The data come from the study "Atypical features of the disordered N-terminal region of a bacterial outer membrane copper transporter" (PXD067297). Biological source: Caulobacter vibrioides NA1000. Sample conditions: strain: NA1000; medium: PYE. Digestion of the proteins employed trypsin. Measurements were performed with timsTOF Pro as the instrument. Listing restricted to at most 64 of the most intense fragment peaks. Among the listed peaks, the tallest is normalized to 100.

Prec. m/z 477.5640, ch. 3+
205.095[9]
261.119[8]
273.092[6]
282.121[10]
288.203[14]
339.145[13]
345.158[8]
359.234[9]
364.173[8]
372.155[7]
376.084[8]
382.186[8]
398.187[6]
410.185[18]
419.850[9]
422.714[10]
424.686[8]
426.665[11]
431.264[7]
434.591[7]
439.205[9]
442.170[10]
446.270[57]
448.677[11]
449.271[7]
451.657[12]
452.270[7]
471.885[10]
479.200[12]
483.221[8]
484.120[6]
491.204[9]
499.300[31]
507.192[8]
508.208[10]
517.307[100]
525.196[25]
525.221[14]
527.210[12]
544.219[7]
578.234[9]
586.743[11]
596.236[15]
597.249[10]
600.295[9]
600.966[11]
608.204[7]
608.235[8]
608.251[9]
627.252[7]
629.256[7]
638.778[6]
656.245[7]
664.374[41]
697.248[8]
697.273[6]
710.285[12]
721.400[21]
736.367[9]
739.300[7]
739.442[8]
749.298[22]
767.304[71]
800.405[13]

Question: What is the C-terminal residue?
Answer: R = arginine.

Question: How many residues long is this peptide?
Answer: 15 residues in total.

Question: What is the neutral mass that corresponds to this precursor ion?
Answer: Using (m/z − 1.00728) × 3, the mass is 1429.670 Da.

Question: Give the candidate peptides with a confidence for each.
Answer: SHGGADANGFASAIR
Confidence: 99%

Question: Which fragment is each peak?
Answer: 288.203 is y2, 359.234 is y3, 446.270 is y4, 517.307 is y5, 664.374 is y6, 721.400 is y7, 282.121 is b3, 339.145 is b4, 410.185 is b5, 525.196 is b6, 596.236 is b7, 710.285 is b8, 767.304 is b9, 499.300 is y5-H2O, 507.192 is b6-H2O, 578.234 is b7-H2O, 749.298 is b9-H2O, 448.677 is b10-H2O 2+, 471.885 is precursor-NH3 3+, 205.095 is internal GF

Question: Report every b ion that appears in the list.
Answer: b3, b4, b5, b6, b7, b8 and b9.

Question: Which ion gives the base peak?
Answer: m/z 517.307 is assigned as y5, that is, the last 5 residues (ASAIR), charge 1+.